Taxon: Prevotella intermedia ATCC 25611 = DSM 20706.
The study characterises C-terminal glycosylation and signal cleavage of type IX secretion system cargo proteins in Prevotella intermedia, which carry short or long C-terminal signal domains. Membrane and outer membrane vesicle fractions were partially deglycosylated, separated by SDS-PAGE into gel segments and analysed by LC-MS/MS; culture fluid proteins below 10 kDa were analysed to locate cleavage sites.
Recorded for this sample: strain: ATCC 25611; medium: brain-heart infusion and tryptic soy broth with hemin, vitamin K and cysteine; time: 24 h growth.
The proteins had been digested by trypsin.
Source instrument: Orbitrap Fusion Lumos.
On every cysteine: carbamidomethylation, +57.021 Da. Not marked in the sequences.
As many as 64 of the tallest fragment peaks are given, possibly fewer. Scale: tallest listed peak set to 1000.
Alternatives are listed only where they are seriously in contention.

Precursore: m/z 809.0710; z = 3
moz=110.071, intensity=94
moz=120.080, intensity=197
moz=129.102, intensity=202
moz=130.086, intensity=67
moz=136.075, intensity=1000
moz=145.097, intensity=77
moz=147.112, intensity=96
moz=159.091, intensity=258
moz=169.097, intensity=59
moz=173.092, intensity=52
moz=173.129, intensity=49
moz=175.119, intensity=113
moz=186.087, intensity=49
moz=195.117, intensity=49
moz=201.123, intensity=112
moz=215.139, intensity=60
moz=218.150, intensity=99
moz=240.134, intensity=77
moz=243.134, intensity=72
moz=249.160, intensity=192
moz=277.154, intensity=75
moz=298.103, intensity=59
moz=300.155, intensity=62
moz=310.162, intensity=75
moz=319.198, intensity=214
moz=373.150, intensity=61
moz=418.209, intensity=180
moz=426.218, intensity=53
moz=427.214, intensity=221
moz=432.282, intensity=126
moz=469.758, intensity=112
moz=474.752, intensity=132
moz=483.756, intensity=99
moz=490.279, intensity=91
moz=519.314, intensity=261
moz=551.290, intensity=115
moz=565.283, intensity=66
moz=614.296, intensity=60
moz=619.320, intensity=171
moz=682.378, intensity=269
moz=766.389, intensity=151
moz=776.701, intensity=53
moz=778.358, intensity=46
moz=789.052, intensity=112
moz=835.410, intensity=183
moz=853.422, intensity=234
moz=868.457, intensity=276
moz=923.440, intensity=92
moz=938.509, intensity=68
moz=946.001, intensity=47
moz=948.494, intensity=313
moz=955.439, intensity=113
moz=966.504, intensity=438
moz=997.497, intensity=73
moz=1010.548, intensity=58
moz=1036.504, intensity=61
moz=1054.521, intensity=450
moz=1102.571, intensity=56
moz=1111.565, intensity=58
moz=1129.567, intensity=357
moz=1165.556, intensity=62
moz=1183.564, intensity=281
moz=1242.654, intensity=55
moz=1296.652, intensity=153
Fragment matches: 147.112 = y1; 218.150 = y2; 319.198 = y3; 432.282 = y4; 519.314 = y5; 682.378 = y6; 868.457 = y7; 997.497 = y8; 1054.521 = y9; 1183.564 = y10; 1296.652 = y11; 169.097 = b2; 240.134 = b3; 490.279 = b5; 619.320 = b6; 310.162 = b6^2+; 766.389 = b7; 853.422 = b8; 427.214 = b8^2+; 966.504 = b9; 483.756 = b9^2+; 1129.567 = b10; 565.283 = b10^2+; 1242.654 = b11; 129.102 = y1-18; 130.086 = y1-17; 201.123 = y2-17; 426.218 = y7-17^2+; 1036.504 = y9-18; 1165.556 = y10-18; 835.410 = b8-18; 418.209 = b8-18^2+; 948.494 = b9-18; 474.752 = b9-18^2+; 1111.565 = b10-18; 938.509 = a9; 145.097 = internal-TA-28; 173.092 = internal-TA; 215.139 = internal-LT; 243.134 = internal-LE; 249.160 = internal-LY-28; 277.154 = internal-LY; 300.155 = internal-LEG; 373.150 = internal-GEW; 110.071 = Imm-H; 120.080 = Imm-F; 136.075 = Imm-Y; 159.091 = Imm-W
Top hit: PAALHEFSLYLEGEWYSLTAK (prob. 99%)
PTMs: none
Chemical formula: C115H165N25O33
Monoisotopic mass: 2424.2002 Da
Mass error: -3.7 ppm
Share of listed intensity explained: 87%
Bonds covered: 18 of 20
Stretches of unproven order: P1-A2, L4-H5